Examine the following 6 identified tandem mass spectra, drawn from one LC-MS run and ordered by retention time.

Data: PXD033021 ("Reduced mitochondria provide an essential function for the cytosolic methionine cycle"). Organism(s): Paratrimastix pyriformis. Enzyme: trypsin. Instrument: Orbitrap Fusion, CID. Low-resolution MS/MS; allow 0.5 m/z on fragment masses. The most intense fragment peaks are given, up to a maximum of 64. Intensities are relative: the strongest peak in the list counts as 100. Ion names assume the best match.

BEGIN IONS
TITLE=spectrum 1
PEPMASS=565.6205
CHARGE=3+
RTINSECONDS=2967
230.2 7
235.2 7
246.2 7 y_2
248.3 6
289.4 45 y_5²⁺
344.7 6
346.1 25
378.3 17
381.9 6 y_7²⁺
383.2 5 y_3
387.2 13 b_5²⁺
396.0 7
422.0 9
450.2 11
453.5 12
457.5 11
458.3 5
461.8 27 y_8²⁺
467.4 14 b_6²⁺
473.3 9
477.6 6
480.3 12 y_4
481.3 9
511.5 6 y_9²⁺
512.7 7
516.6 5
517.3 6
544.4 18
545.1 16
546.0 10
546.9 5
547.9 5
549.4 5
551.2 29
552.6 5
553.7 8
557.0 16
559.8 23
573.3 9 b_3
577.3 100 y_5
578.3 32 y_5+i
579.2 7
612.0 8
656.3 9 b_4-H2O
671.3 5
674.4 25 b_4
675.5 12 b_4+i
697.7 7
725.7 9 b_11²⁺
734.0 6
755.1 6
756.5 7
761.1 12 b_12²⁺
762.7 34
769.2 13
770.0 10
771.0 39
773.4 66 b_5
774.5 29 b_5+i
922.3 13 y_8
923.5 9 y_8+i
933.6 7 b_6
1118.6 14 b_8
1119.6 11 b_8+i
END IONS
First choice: [+229.1629]-DVETVC[+57.0215]GQPPHAR [confident, 99%]

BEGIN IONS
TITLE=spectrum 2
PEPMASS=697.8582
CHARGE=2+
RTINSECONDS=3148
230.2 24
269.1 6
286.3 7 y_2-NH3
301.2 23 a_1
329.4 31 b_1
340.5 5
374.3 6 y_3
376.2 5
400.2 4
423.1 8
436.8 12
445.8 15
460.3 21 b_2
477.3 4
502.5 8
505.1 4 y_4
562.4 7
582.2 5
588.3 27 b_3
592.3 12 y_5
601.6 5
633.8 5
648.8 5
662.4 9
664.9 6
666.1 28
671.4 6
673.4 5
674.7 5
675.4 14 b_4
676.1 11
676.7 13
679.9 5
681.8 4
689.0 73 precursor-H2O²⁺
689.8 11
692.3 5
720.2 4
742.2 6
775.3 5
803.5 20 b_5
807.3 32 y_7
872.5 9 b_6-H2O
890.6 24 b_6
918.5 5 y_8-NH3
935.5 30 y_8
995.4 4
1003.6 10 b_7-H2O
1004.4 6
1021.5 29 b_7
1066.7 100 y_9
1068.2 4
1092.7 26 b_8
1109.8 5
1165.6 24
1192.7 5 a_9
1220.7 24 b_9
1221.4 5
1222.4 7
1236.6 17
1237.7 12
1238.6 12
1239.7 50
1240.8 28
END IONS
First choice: [+229.1629]-VMQSQSMAQR [confident, 99%]

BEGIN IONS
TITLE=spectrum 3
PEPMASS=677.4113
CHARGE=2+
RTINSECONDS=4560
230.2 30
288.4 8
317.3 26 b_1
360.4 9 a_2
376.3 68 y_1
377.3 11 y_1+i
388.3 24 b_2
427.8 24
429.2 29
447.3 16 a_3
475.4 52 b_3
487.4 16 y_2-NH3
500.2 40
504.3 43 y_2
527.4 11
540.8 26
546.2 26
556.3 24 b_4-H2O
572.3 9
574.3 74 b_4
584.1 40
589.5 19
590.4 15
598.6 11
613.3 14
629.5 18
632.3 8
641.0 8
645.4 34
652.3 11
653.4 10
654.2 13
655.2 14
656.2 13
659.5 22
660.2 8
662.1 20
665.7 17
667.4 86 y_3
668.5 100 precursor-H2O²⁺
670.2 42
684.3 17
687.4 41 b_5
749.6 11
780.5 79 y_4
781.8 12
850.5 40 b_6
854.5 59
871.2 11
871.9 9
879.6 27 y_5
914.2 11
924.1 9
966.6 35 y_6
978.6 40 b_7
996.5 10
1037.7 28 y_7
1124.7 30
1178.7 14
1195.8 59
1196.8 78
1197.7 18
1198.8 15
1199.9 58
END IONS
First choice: [+229.1629]-SASVLYQK[+229.1629] [confident, 99%]

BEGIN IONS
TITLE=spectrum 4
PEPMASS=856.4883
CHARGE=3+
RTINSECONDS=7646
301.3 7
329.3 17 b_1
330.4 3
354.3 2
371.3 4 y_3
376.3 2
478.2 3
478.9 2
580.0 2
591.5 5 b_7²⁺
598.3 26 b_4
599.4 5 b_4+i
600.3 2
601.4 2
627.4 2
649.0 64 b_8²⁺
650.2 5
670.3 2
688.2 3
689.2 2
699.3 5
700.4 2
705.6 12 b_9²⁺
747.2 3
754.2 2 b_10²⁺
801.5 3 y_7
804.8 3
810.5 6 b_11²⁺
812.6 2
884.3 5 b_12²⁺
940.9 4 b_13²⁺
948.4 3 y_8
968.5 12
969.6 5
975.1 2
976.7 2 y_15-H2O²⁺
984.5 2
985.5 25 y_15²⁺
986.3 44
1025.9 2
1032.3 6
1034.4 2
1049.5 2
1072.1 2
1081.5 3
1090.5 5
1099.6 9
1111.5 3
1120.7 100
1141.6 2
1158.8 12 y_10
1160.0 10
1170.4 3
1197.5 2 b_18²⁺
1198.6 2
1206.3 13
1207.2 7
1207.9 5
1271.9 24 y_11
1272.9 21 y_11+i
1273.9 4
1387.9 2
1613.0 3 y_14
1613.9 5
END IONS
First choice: [+229.1629]-VPGDK[+229.1629]PEDLPLFLSTEPVR [confident, 99%]

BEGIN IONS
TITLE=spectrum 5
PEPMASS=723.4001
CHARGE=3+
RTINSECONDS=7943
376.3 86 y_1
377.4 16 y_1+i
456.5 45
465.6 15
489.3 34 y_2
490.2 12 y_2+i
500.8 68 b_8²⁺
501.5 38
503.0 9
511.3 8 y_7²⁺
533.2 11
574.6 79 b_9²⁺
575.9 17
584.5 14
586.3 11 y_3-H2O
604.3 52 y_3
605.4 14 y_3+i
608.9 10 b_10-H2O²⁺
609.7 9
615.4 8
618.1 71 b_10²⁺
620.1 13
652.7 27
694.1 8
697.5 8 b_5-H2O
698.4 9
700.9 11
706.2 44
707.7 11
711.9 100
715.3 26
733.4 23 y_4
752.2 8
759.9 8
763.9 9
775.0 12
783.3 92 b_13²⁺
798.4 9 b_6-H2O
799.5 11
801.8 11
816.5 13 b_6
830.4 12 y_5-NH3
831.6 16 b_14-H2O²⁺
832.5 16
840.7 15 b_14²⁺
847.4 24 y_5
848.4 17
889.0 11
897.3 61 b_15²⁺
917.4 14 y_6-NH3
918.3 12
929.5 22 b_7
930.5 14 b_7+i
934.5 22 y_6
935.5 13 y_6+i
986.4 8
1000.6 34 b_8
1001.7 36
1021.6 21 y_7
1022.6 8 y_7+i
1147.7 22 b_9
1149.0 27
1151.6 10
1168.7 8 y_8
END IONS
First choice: [+229.1629]-VGDTLTLAFSSNEDLK[+229.1629] [confident, 99%]

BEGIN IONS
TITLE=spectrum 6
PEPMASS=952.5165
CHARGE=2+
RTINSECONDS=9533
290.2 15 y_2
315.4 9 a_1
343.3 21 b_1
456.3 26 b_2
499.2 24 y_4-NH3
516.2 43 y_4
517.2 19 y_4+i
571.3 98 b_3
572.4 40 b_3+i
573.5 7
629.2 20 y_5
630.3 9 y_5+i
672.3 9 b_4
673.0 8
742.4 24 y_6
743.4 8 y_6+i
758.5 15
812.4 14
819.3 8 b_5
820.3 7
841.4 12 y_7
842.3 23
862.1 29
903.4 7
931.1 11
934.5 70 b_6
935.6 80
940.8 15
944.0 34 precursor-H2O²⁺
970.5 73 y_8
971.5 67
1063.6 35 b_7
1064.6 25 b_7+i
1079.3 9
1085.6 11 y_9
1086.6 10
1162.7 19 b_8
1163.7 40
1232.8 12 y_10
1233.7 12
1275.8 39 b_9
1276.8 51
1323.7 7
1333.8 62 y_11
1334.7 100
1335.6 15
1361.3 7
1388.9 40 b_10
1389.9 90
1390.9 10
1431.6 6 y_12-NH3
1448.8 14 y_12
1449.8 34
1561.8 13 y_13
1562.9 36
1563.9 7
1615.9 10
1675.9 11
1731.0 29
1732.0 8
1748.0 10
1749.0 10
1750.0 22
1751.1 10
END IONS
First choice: [+229.1629]-LLDTFDEVLLPEDR [confident, 99%]